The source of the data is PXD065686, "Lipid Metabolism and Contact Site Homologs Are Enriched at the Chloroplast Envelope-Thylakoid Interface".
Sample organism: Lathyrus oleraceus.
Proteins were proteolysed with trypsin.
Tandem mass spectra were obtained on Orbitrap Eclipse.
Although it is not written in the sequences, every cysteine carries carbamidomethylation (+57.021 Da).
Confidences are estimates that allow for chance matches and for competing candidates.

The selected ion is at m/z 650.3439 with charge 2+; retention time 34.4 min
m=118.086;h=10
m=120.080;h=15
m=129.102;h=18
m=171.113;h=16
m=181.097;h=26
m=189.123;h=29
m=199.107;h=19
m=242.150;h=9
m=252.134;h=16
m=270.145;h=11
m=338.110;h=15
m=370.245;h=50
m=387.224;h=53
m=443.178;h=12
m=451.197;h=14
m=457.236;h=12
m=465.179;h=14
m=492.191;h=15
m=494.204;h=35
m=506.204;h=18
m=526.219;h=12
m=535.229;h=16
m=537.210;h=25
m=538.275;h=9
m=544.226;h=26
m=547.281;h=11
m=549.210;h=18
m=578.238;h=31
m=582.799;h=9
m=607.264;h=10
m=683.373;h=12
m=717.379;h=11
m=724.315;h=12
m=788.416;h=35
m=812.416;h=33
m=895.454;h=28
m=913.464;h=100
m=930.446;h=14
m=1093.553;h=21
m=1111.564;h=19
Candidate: KQLPSEETPTAV
Confidence: confident, 99%
Modified residues: none; Chemical formula: C56H94N14O21; Precursor error: +1.1 ppm; Explained intensity: 62%; Backbone bonds with an ion: 6 of 11; From protein: ATP-dependent Clp protease proteolytic subunit (KIW84_033205, A0A9D5AZM9); Residues: 285-296; Species: Pisum sativum
Marked peaks: y1 at 118.086 | y2-18 at 171.113 | internal TP-18 at 181.097 | y2 at 189.123 | internal TP at 199.107 | internal QL at 242.150 | internal PTA-18 at 252.134 | internal PTA at 270.145 | b3 at 370.245 | y4 at 387.224 | internal PSEE at 443.178 | b8(2+) at 457.236 | internal PSEET at 544.226 | b10-18(2+) at 547.281 | b11-18(2+) at 582.799 | b6 at 683.373 | b7 at 812.416 | b8-18 at 895.454 | b8 at 913.464 | y9 at 930.446 | b10-18 at 1093.553 | b10 at 1111.564